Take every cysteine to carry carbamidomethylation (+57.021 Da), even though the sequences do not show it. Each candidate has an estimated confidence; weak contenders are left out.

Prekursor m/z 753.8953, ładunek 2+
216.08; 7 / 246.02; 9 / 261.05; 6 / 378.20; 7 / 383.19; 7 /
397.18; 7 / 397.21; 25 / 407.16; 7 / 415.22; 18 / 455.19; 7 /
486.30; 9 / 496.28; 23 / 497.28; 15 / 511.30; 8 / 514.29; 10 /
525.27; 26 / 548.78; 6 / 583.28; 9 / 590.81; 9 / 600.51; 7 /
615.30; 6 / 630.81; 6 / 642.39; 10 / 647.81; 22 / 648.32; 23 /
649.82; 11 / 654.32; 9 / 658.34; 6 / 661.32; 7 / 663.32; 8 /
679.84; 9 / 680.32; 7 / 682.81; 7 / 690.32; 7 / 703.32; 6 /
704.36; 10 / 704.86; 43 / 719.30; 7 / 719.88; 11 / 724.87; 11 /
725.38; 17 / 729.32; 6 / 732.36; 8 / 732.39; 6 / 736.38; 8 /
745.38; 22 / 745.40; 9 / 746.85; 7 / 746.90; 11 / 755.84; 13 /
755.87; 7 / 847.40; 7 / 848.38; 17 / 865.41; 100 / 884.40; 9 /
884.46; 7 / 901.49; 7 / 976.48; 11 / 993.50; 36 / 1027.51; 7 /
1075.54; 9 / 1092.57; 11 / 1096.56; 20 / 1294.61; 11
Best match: VIDSVKPNENYTK
P(correct): 99%
Alternatives: nothing close
Molecular formula: C66H107N17O23 | Monoisotopic mass: 1505.7726 Da | Precursor error: +2.3 ppm | Matched intensity: 51% | Bonds covered: 8 of 12 | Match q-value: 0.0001
Marked peaks: 525.27: y4; 654.32: y5 +E; 865.41: y7 +PN; 993.50: y8 +K; 1092.57: y9 +V; 1294.61: y11 +DS; 647.81: y11²⁺; 704.36: y12²⁺ +I; 415.22: b4; 514.29: b5 +V; 642.39: b6 +K; 1096.56: b10; 548.78: b10²⁺; 847.40: y7-H2O; 848.38: y7-NH3; 976.48: y8-NH3; 1075.54: y9-NH3; 397.21: b4-H2O; 496.28: b5-H2O; 745.38: precursor-NH3²⁺; 455.19: PNEN internal; 719.30: PNENYT internal

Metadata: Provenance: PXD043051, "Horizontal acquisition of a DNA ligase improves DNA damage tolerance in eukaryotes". The analysed material came from Adineta vaga. The peptides result from digestion with trypsin. Mass spectrometer: timsTOF Pro.